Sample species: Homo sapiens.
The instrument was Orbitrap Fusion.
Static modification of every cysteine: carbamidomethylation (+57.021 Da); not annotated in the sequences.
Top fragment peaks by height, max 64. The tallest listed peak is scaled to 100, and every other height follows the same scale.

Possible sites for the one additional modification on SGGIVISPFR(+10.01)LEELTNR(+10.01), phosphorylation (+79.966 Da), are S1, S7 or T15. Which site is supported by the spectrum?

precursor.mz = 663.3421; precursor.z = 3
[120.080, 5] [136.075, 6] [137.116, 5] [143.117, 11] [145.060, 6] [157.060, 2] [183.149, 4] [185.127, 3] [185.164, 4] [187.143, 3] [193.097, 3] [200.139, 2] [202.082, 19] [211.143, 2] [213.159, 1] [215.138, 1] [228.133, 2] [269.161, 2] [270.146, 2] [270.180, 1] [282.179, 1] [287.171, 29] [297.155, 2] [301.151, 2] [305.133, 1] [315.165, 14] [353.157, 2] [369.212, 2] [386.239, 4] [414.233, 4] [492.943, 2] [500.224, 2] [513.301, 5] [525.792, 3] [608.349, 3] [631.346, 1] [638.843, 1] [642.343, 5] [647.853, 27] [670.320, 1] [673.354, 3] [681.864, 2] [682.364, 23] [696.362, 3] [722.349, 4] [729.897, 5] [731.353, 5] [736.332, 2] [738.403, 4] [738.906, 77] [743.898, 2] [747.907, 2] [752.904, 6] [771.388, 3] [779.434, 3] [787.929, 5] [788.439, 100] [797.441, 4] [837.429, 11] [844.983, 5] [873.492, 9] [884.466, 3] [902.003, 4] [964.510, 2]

S7 carries the modification: SGGIVIS(+79.97)PFR(+10.01)LEELTNR(+10.01). b3 at 202.082, b4 at 315.165 and y13^2+ at 837.429 can be explained by S7 but not by S1. S7 accounts for y4 at 513.301, y5 at 642.343 and y10^2+ at 647.853, which T15 cannot do.

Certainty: 99%
What each peak is: immonium F (120.080), b2 (145.060), y1 (185.127), int(IV-28) (185.164), int(LT-28) (187.143), b3 (202.082), int(IV) (213.159), int(LT) (215.138), int(GGI) (228.133), int(GIV) (270.180), a4 (287.171), b4-18 (297.155), b4 (315.165), a5 (386.239), b5 (414.233), y4 (513.301), y8^2+ (525.792), y10-18^2+ (638.843), y5 (642.343), y10^2+ (647.853), y11-98^2+ (682.364), y11-18^2+ (722.349), y11^2+ (731.353), y12-98^2+ (738.906), y6 (771.388), y13-98^2+ (788.439), y13^2+ (837.429), y14-98^2+ (844.983), y15-98^2+ (873.492), y7 (884.466), y16-98^2+ (902.003)